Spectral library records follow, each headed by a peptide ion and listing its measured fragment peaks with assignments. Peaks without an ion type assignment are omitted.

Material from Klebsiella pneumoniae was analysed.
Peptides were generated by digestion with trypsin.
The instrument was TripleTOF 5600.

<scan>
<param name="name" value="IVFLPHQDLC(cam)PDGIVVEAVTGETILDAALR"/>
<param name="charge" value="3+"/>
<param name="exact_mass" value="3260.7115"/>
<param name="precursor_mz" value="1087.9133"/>
<moz>229.12 244.09 270.11 288.20 300.15 328.19 359.24 360.23 383.19 430.28 482.26 545.30 658.40 746.87 751.32 771.47 872.52 1001.56 1058.59 1063.58 1159.64 1223.63 1258.69 1329.73 1458.77 1459.77 1492.71 1557.85 1605.83</moz>
<rel_int>18 6 34 15 22 13 8 18 20 64 16 27 27 16 21 13 35 24 100 14 84 40 22 23 15 16 19 7 7</rel_int>
<annotation>"DL internal" "QD internal" "PDG internal" "y2" "VEA internal" "VVE internal" "y3" "b3" "PDGI internal" "y4" "PDGIV internal" "y5" "y6" "b13^2" "PHQDLC(cam) internal" "y7" "y8" "y9" "y10" "b9" "y11" "b10" "y12" "y13" "y14" "y14 M+1" "b13" "y15" "b14"</annotation>
</scan>
Reliability: 99%

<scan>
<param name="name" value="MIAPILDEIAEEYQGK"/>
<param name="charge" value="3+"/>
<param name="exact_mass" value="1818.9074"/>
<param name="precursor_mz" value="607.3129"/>
<moz>130.08 204.13 332.19 460.23 495.26 526.30 624.29 753.35 824.39 883.47</moz>
<rel_int>29 62 62 33 57 69 43 86 100 41</rel_int>
<annotation>"y1-NH3" "y2" "y3" "y8-H2O^2" "y4" "b5" "y5" "y6" "y7" "b8"</annotation>
</scan>
Reliability: 99%